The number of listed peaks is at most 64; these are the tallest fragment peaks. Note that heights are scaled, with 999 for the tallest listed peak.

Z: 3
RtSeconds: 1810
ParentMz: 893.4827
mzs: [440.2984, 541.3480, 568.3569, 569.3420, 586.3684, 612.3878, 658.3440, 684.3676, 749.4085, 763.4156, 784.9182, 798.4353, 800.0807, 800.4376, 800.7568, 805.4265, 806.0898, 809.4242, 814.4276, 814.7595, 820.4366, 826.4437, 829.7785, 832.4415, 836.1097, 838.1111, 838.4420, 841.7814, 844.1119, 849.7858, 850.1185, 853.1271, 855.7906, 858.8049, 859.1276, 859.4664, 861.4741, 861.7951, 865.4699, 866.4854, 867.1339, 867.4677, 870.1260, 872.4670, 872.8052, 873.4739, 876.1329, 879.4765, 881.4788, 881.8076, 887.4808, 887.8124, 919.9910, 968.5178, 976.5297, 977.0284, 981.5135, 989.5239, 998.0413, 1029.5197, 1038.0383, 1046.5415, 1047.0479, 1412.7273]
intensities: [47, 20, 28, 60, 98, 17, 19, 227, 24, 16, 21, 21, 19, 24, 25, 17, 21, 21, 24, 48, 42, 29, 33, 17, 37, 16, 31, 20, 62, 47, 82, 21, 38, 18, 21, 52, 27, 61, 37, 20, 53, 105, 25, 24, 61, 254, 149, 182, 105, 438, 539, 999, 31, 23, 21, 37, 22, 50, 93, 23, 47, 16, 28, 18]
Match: ALVREDRGGRRVHRFQSPAGTEAL
Est. probability: 90%
Other candidates: none
Mass error: -0.4 ppm | Explained intensity: 48% | Protein: Alpha-1B-glycoprotein (A1BG, P04217) | Protein's organism: Homo sapiens | Measured neutral mass: 2677.426 Da
Ions assigned:
887.8124: p-NH3+++
887.4808: p-H2O+++
684.3676: b6
879.4765: b8-H2O
998.0413: y18++
569.3420: b5
989.5239: y18-NH3++
440.2984: b4
919.9910: y17++
1047.0479: y19-NH3++
784.9182: y14++
541.3480: a5
658.3440: y7
1412.7273: y13
1046.5415: y19-H2O++

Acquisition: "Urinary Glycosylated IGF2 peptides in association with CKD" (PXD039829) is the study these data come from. The sample under study is from Homo sapiens. Proteolytic digestion was not part of the sample preparation.